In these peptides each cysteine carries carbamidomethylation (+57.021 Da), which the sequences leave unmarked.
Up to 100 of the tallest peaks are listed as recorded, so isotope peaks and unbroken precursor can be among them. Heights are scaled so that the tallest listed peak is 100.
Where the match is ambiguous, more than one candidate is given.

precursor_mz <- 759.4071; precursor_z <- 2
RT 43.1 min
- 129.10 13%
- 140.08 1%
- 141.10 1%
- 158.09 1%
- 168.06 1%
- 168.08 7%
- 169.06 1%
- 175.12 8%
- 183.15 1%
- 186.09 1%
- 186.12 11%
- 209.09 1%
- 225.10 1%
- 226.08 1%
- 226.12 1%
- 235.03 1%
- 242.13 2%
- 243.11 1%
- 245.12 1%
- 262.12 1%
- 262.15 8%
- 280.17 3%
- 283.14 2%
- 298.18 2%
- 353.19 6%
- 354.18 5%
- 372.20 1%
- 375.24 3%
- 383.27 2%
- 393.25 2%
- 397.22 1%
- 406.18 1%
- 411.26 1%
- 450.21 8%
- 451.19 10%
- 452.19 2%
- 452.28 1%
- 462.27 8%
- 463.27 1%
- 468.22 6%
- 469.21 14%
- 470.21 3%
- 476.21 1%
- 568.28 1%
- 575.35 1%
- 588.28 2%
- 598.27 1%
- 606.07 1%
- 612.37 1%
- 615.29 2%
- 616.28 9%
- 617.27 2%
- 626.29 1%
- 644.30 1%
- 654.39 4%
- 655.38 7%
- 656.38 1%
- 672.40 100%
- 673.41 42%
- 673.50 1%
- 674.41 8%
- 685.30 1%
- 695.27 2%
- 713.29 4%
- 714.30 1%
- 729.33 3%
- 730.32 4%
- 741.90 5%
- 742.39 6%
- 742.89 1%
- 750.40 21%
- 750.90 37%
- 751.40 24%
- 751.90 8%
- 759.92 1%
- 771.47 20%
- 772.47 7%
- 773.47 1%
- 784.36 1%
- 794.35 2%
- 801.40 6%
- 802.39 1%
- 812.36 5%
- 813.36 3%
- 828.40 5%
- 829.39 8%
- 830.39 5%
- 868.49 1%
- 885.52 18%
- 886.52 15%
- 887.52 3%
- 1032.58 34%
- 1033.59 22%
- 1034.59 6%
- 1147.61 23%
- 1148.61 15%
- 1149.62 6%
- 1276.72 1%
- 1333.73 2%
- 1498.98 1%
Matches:
#1 QGGKDFNVPLSISR 0.99
PTMs: none | Formula: C66H108N20O21 | Bonds covered: 12 of 13 | From protein: PDZ and LIM domain protein 7 (PDLIM7, Q9NR12) | Residues: 19-32 | Species: Homo sapiens | Measured neutral mass: 1516.800 Da
Identified fragments: 158.09 (a_2); 168.08 (b_2-H2O); 169.06 (b_2-NH3); 175.12 (y_1); 186.09 (b_2); 186.12 (internal GK); 225.10 (b_3-H2O); 226.08 (b_3-NH3); 243.11 (b_3); 245.12 (y_2-NH3); 262.15 (y_2); 280.17 (internal PLS-H2O); 298.18 (internal PLS); 353.19 (b_4-H2O); 354.18 (b_4-NH3); 375.24 (y_3); 411.26 (internal PLSI); 462.27 (y_4); 463.27 (y_4+i); 468.22 (b_5-H2O); 469.21 (b_5-NH3); 470.21 (b_5-NH3+i); 476.21 (internal DFNV); 575.35 (y_5); 615.29 (b_6-H2O); 616.28 (b_6-NH3); 654.39 (y_6-H2O); 655.38 (y_6-NH3); 656.38 (y_6-NH3+i); 672.40 (y_6); 673.41 (y_6+i); 674.41 (y_6+2i); 729.33 (b_7-H2O); 730.32 (b_7-NH3); 750.40 (prec-H2O^2); 750.90 (prec-NH3^2); 751.40 (prec-NH3^2+i); 751.90 (prec-NH3^2+2i); 771.47 (y_7); 828.40 (b_8-H2O); 829.39 (b_8-NH3); 830.39 (b_8-NH3+i); 868.49 (y_8-NH3); 885.52 (y_8); 886.52 (y_8+i); 887.52 (y_8+2i); 1032.58 (y_9); 1033.59 (y_9+i); 1034.59 (y_9+2i); 1147.61 (y_10); 1148.61 (y_10+i); 1149.62 (y_10+2i)

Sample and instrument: organism=Homo sapiens. Ions fragmented via HCD.